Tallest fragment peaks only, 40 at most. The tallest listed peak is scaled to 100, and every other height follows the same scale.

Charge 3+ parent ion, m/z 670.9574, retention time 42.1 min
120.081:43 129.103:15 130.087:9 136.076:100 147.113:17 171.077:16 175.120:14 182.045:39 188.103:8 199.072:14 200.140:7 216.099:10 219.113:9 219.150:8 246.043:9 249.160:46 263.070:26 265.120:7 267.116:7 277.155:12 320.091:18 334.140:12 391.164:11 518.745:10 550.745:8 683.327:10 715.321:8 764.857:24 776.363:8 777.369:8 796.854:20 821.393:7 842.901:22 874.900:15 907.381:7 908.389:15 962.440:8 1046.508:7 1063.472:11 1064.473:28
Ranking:
#1 DM(+15.99)GVYTLDM(+15.99)TDENYRR - probable
Modifications: oxidation on M2 and oxidation on M9
Molecular formula: C82H127N23O32S2
Calculated mass: 2009.8459 Da
Explained intensity: 43%
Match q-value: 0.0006
Species: Mus musculus
Observed mass: 2009.850 Da
What each peak is: 175.120 (y(1)), 550.745 (y(8)(2+)), 715.321 (y(11)(2+)), 796.854 (y(12)(2+)), 874.900 (y(14)(2+)), 263.070 (b(2)), 320.091 (b(3)), 518.745 (y(8)-CH4SO(2+)), 683.327 (y(11)-CH4SO(2+)), 764.857 (y(12)-CH4SO(2+)), 842.901 (y(14)-CH4SO(2+)), 199.072 (b(2)-CH4SO), 136.076 (imm. Y)

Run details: The study covers Homo sapiens and Mus musculus. Metagenome-informed metaproteomics of stool and mucosa was used to profile host, dietary and microbial proteins together in mice and humans under colonization, diet changes, antibiotic perturbation and inflammation. These runs are mouse stool samples taken at different days of an antibiotic (ampicillin) perturbation. Protein cleavage by trypsin. MS2 fragmentation method: HCD.